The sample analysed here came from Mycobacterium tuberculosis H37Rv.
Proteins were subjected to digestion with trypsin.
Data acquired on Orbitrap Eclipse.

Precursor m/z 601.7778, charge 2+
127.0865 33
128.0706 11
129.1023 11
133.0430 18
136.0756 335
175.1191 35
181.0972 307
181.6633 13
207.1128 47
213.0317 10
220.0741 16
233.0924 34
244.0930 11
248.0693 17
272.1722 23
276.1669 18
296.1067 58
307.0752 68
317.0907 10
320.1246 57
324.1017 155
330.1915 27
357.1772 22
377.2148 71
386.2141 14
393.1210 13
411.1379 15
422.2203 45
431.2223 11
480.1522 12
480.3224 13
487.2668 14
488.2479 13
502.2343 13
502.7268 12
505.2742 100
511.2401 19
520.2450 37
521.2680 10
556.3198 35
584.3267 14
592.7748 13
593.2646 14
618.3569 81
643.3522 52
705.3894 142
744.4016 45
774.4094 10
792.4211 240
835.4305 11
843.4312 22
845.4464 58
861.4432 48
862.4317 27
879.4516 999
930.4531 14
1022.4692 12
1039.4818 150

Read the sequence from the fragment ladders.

Neutral mass 1201.541 Da (precursor m/z 601.7778, 2+).

y ladder, read from the C-terminal end, beginning with water plus a proton (19.018):
y1 175.1191: +156.1013 = R
y2 276.1669: +101.0478 = T
y3 377.2148: +101.0479 = T
y4 505.2742: +128.0594 = Q
y5 618.3569: +113.0827 = L/I
y6 705.3894: +87.0325 = S
y7 792.4211: +87.0317 = S
y8 879.4516: +87.0305 = S
y9 1039.4818: +160.0302 = C(+57.02)
From the last y ion up to MH+: 163.07 = Y

b series | from N-terminus | start H+ (1.007):
b2 324.1017: +323.0944 = a mass that would fit C(+57.02) + Y
b3 411.1379: +87.0362 = S

YC[+57.0215]SSSLQTTR, calculated mass 1201.540 Da, is the peptide that was matched. These steps cannot tell L from I.

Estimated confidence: very strong, 99%
Ion assignments:
y1 +R: 175.1191
y2 +T: 276.1669
y3 +T: 377.2148
y4 +Q: 505.2742
y5 +L: 618.3569
y6 +S: 705.3894
y7 +S: 792.4211
y8 +S: 879.4516
y9 +C[+57.0215]: 1039.4818
y9^2: 520.2450
b2 +YC[+57.0215]: 324.1017
b3 +S: 411.1379
y4-18: 487.2668
y4-17: 488.2479
y7-18: 774.4094
y8-18: 861.4432
y8-17: 862.4317
y8-18^2: 431.2223
y9-18^2: 511.2401
b3-18: 393.1210
b4-18: 480.1522
a2: 296.1067
precursor-18^2: 592.7748
precursor-17^2: 593.2646
internal C[+57.0215]S-28: 220.0741
internal C[+57.0215]S: 248.0693
immonium C(cam): 133.0430
immonium Y: 136.0756